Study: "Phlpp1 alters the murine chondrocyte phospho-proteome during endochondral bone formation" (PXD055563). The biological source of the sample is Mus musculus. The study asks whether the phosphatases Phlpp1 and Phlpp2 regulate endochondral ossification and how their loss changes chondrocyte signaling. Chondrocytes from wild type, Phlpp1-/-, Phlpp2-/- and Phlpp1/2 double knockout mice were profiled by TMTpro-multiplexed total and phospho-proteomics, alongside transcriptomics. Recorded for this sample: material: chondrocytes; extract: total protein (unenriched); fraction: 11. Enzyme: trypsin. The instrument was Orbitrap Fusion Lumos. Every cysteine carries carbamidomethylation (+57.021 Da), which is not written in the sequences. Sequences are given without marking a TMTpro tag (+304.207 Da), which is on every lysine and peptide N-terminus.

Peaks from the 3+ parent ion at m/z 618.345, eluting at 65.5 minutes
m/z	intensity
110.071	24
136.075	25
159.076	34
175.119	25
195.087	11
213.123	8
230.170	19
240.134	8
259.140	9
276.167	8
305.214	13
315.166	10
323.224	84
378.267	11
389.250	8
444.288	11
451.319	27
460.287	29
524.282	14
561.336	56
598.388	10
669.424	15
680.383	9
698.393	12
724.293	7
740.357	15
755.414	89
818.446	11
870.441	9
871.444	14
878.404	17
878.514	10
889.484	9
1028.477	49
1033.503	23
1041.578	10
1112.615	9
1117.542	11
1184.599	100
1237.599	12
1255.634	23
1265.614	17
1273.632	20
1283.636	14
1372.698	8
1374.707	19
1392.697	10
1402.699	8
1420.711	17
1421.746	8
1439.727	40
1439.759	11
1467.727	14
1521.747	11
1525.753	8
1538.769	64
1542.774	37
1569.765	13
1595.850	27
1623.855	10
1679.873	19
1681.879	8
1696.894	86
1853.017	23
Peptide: RPGYGAYDAFK
Conf.: probable
Chemical formula: C74[13C]14H131N17[15N]4O22; Share of listed intensity explained: 21%; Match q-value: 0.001; Order not shown by the fragments: P2-D8
Explained peaks: 136.075: Imm-Y | 305.214: whole tag | 451.319: y1 | 598.388: y2 | 669.424: y3 | 818.446: b5-NH3 | 889.484: b6-NH3 | 1184.599: b8 | 1255.634: b9 | 1374.707: y10-H2O | 1392.697: y10 | 1402.699: b10 | 1853.017: precursor